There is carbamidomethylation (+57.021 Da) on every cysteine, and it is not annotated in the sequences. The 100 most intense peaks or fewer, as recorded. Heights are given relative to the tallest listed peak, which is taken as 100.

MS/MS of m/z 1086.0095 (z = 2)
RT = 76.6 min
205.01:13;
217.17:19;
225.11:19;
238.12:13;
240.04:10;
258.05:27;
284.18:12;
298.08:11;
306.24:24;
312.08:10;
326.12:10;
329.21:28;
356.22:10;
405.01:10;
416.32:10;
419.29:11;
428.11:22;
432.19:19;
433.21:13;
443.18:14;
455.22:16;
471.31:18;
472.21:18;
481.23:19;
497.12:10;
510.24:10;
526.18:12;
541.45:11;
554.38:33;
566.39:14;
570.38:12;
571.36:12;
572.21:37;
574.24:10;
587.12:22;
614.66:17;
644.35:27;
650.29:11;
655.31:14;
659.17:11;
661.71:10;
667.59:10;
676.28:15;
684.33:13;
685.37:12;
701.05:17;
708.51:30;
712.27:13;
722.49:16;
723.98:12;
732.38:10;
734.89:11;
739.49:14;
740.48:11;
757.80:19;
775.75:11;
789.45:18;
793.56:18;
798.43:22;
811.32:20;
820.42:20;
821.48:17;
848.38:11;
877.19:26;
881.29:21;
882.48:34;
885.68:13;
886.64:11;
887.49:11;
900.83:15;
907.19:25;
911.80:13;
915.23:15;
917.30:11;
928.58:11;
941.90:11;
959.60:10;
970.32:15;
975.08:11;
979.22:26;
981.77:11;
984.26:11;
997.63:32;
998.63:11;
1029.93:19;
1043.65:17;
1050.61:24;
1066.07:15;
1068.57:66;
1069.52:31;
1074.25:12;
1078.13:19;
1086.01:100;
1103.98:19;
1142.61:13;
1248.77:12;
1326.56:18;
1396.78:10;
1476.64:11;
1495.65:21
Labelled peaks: 205.01 y_2 +DA; 306.24 y_3 +T; 419.29 y_4 +L; 676.28 y_6 +QE; 225.11 b_2 +HS; 471.31 b_4 +VF; 572.21 b_5 +T; 811.32 b_8 +PAA; 882.48 b_9 +A; 997.63 b_10 +D; 1068.57 b_11 +A; 1396.78 b_14 +PCA; 1495.65 b_15 +V; 877.19 b_17++ +QE; 554.38 b_5-H2O; 722.49 b_7-H2O; 793.56 b_8-H2O; 1050.61 b_11-H2O; 443.18 a_4; 998.63 b_10 isotope; 1069.52 b_11 isotope
ID: HSVFTPAAADAPCAVQELTDA (99%)
Modifications: only the fixed ones; Molecular formula: C93H143N25O33S; Precursor mass error: +2.0 ppm; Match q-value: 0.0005; Source protein: L-aspartate oxidase (TK0001_3162, A0A2N9AQX8); Position in protein: 489-509; Species: Methylorubrum extorquens; Observed mass: 2170.004 Da; Residues whose order the peaks leave open: H1-S2, V3-F4, P6-A8, P12-A14, Q16-E17, D20-A21

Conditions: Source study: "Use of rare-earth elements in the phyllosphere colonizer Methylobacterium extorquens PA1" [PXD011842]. In terms of species, the sample is from Methylorubrum extorquens PA1. Recorded for this sample: strain: PA1; material: bacterial cells. The proteins had been digested by trypsin. Run on Orbitrap Fusion, fragmented with HCD. Fragment tolerance: 0.5 m/z.